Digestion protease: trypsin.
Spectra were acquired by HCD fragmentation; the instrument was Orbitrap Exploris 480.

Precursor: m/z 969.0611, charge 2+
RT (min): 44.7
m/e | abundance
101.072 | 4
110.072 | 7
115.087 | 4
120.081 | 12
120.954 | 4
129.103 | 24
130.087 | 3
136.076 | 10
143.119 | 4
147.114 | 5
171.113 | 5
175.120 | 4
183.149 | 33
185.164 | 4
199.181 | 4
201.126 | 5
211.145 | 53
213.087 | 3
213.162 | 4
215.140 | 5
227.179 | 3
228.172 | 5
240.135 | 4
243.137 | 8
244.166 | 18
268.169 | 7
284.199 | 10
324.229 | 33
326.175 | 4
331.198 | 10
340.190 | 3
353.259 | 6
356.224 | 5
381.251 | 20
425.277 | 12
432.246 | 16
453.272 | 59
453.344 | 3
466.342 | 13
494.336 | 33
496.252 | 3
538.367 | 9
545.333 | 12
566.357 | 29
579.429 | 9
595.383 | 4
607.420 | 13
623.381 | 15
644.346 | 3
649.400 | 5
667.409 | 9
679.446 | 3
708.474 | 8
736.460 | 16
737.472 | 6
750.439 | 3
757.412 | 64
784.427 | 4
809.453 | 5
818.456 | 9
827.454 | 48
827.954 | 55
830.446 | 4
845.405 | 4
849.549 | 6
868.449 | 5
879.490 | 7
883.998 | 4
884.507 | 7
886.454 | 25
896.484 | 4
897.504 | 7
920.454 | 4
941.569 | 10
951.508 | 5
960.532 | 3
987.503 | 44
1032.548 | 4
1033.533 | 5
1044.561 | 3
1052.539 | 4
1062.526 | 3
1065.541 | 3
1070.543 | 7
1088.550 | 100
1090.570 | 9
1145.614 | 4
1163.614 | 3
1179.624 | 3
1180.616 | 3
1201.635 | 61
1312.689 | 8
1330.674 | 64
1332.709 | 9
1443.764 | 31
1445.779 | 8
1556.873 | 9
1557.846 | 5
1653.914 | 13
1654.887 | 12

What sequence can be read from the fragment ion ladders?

Taking the precursor at m/z 969.0611 with its charge of 2+, we get a neutral mass of 1936.108 Da.

y ions read from the C-terminal end; the starting point is water plus a proton (19.018):
y1 147.114: +128.096 = K
y2 244.166: +97.052 = P
y3 331.198: +87.032 = S
y4 432.246: +101.048 = T
y5 545.333: +113.087 = L/I
y7 757.412: +212.079 = tentatively D + P, order unknown
y8 886.454: +129.042 = E
y9 987.503: +101.049 = T
y10 1088.550: +101.047 = T
y11 1201.635: +113.085 = L/I
y12 1330.674: +129.039 = E
y13 1443.764: +113.090 = L/I
y15 1653.914: +210.150 = tentatively L/I + P, order unknown
Whole peptide (MH+) minus the last y ion: 283.20 = a stretch that the mass alone does not identify

b series, read from the N-terminus, starting from a proton (1.007):
b2 171.113: +170.106 = tentatively A + V, or G + L/I, order unknown
b3 284.199: +113.086 = L/I
b4 381.251: +97.052 = P
b5 494.336: +113.085 = L/I
b6 607.420: +113.084 = L/I
b7 736.460: +129.040 = E
b8 849.549: +113.089 = L/I

Reading, N- to C-terminus: <170.106>LPLLELTTE<212.079>LTSPK (unresolved stretches are given as masses). Leu and Ile weigh the same, so both are written L.

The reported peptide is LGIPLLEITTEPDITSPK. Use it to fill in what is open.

170.106: LG, 170.106 by calculation
212.079: PD, 212.080 by calculation
Total: 1936.077 Da calculated, 1936.108 Da from the precursor.

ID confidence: 90%
Peak assignments:
* 147.11 = y1 +K
* 244.17 = y2 +P
* 331.20 = y3 +S
* 432.25 = y4 +T
* 545.33 = y5 +I
* 757.41 = y7 +PD
* 886.45 = y8 +E
* 987.50 = y9 +T
* 1088.55 = y10 +T
* 1201.64 = y11 +I
* 1330.67 = y12 +E
* 1443.76 = y13 +L
* 1653.91 = y15 +PL
* 827.45 = y15^2+
* 884.00 = y16^2+ +I
* 171.11 = b2 +LG
* 284.20 = b3 +I
* 381.25 = b4 +P
* 494.34 = b5 +L
* 607.42 = b6 +L
* 736.46 = b7 +E
* 849.55 = b8 +I
* 129.10 = y1-H2O
* 130.09 = y1-NH3
* 868.45 = y8-H2O
* 1070.54 = y10-H2O
* 818.46 = y15-H2O^2+
* 143.12 = a2
* 353.26 = a4
* 466.34 = a5
* 579.43 = a6
* 960.53 = parent-NH3^2+
* 183.15 = int IP-CO
* 211.15 = int IP
* 213.09 = int PD
* 215.14 = int IT
* 243.14 = int LE
* 268.17 = int GIP
* 324.23 = int IPL
* 453.27 = int PLLE
* 566.36 = int PLLEI
* 667.41 = int PLLEIT
* 827.95 = y15^2+ M+1
* 884.51 = y16^2+ M+1